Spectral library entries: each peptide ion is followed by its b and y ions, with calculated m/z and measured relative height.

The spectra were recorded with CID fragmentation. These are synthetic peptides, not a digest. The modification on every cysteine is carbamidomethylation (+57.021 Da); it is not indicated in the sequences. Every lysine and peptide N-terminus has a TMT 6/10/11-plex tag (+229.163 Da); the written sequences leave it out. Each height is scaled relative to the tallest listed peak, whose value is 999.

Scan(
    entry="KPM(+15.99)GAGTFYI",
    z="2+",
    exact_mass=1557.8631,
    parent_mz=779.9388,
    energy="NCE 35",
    data=[(295.17, 30, "y_2"), (442.23, 20, "y_3"), (480.29, 70, "b_5^2"), (508.80, 90, "b_6^2"), (559.33, 320, "b_7^2"), (587.43, 649, "b_1"), (632.86, 949, "b_8^2"), (671.34, 10, "y_6"), (684.48, 30, "b_2"), (714.39, 999, "b_9^2"), (728.36, 30, "y_7"), (831.52, 40, "b_3"), (888.54, 20, "b_4"), (959.57, 50, "b_5"), (972.45, 310, "y_9"), (1016.60, 30, "b_6"), (1117.64, 40, "b_7"), (1264.71, 10, "b_8")]
)

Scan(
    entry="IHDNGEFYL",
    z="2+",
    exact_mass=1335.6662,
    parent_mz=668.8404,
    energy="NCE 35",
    data=[(295.17, 50, "y_2"), (343.25, 20, "b_1"), (355.20, 10, "b_4^2"), (383.71, 30, "b_5^2"), (442.23, 30, "y_3"), (448.23, 300, "b_6^2"), (480.31, 30, "b_2"), (497.72, 20, "y_8^2"), (521.76, 999, "b_7^2"), (595.34, 70, "b_3"), (603.29, 470, "b_8^2"), (709.38, 30, "b_4"), (766.40, 10, "b_5"), (895.45, 140, "b_6"), (1042.52, 150, "b_7")]
)

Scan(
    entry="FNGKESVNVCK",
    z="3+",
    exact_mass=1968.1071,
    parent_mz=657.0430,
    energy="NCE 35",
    data=[(375.21, 20, "y_4^2"), (376.28, 200, "y_1"), (377.24, 150, "b_1"), (453.28, 130, "b_4^2"), (491.28, 110, "b_2"), (517.81, 470, "b_5^2"), (536.31, 689, "y_2"), (548.30, 50, "b_3"), (561.32, 519, "b_6^2"), (610.86, 659, "b_7^2"), (635.37, 619, "y_3"), (667.88, 999, "b_8^2"), (711.41, 70, "y_8^2"), (717.41, 549, "b_9^2"), (739.92, 310, "y_9^2"), (749.42, 639, "y_4"), (797.43, 689, "b_10^2"), (848.49, 170, "y_5"), (935.52, 290, "y_6"), (1034.60, 50, "b_5"), (1064.56, 80, "y_7"), (1121.64, 30, "b_6"), (1220.70, 30, "b_7"), (1334.75, 30, "b_8"), (1433.82, 30, "b_9")]
)

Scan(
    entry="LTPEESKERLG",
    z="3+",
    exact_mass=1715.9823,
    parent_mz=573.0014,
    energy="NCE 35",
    data=[(173.12, 13, "y_3^2"), (189.12, 13, "y_2"), (343.25, 230, "b_1"), (345.22, 218, "y_3"), (416.27, 141, "y_5^2"), (444.30, 384, "b_2"), (459.78, 794, "y_6^2"), (474.27, 77, "y_4"), (524.30, 999, "y_7^2"), (541.35, 154, "b_3"), (588.82, 102, "y_8^2"), (622.37, 371, "b_7^2"), (637.35, 602, "y_9^2"), (670.40, 628, "b_4"), (686.89, 858, "b_8^2"), (687.87, 461, "y_10^2"), (764.94, 51, "b_9^2"), (799.44, 282, "b_5"), (821.48, 13, "b_10^2"), (831.52, 13, "y_5"), (886.47, 26, "b_6"), (918.56, 26, "y_6"), (1047.60, 26, "y_7")]
)

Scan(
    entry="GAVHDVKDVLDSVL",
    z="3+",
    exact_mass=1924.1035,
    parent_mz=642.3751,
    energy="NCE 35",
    data=[(297.68, 59, "b_4^2"), (457.30, 118, "b_3"), (583.36, 999, "b_7^2"), (690.41, 588, "b_9^2"), (746.95, 235, "b_10^2"), (804.46, 353, "b_11^2"), (847.98, 294, "b_12^2"), (897.51, 118, "b_13^2")]
)